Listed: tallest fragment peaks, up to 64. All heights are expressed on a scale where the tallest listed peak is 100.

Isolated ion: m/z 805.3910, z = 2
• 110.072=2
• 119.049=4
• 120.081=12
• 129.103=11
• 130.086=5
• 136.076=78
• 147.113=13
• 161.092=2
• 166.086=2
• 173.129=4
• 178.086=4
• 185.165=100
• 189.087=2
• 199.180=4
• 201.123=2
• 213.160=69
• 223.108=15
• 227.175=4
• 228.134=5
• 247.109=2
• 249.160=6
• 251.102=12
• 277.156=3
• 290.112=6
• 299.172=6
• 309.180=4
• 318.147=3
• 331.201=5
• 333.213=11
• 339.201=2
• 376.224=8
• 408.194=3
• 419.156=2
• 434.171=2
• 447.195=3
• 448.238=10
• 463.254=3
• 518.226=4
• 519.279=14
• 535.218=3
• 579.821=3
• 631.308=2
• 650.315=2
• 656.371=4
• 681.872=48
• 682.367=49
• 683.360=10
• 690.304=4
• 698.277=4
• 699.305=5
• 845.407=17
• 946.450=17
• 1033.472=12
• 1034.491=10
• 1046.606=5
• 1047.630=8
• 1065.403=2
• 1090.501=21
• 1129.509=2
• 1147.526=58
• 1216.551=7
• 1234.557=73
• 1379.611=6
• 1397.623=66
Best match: VIYSGGSTYYADSVK
Match probability: 0.99
PTMs: none | Formula: C73H108N16O25 | Error: +0.2 ppm | Intensity explained: 73% | Bond coverage: 11 of 14 | Protein match: Immunoglobulin heavy variable 3-53 (IGHV3-53, P01767) | Precursor neutral mass: 1608.767 Da
Assignments:
• 110.072=2 (none)
• 119.049=4 (none)
• 120.081=12 (none)
• 129.103=11 (y1-H2O)
• 130.086=5 (y1-NH3)
• 136.076=78 (Y immonium)
• 147.113=13 (y1)
• 161.092=2 (int. ST-CO)
• 166.086=2 (none)
• 173.129=4 (none)
• 178.086=4 (none)
• 185.165=100 (a2)
• 189.087=2 (int. ST)
• 199.180=4 (none)
• 201.123=2 (none)
• 213.160=69 (b2)
• 223.108=15 (int. YS-CO)
• 227.175=4 (none)
• 228.134=5 (none)
• 247.109=2 (none)
• 249.160=6 (int. IY-CO)
• 251.102=12 (int. YS)
• 277.156=3 (int. IY)
• 290.112=6 (none)
• 299.172=6 (none)
• 309.180=4 (none)
• 318.147=3 (none)
• 331.201=5 (none)
• 333.213=11 (y3)
• 339.201=2 (none)
• 376.224=8 (b3)
• 408.194=3 (none)
• 419.156=2 (none)
• 434.171=2 (none)
• 447.195=3 (none)
• 448.238=10 (y4)
• 463.254=3 (b4)
• 518.226=4 (none)
• 519.279=14 (y5)
• 535.218=3 (none)
• 579.821=3 (none)
• 631.308=2 (none)
• 650.315=2 (none)
• 656.371=4 (none)
• 681.872=48 (none)
• 682.367=49 (none)
• 683.360=10 (none)
• 690.304=4 (y13-H2O^2)
• 698.277=4 (none)
• 699.305=5 (y13^2)
• 845.407=17 (y7)
• 946.450=17 (y8)
• 1033.472=12 (y9)
• 1034.491=10 (none)
• 1046.606=5 (none)
• 1047.630=8 (none)
• 1065.403=2 (none)
• 1090.501=21 (y10)
• 1129.509=2 (y11-H2O)
• 1147.526=58 (y11)
• 1216.551=7 (y12-H2O)
• 1234.557=73 (y12)
• 1379.611=6 (y13-H2O)
• 1397.623=66 (y13)

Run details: The origin of the sample is Homo sapiens. Sample conditions: strain: SUP-B15; material: cells; extract: HLA class I bound peptides (immunoprecipitation); method: Q Exactive. Fragmentation = HCD.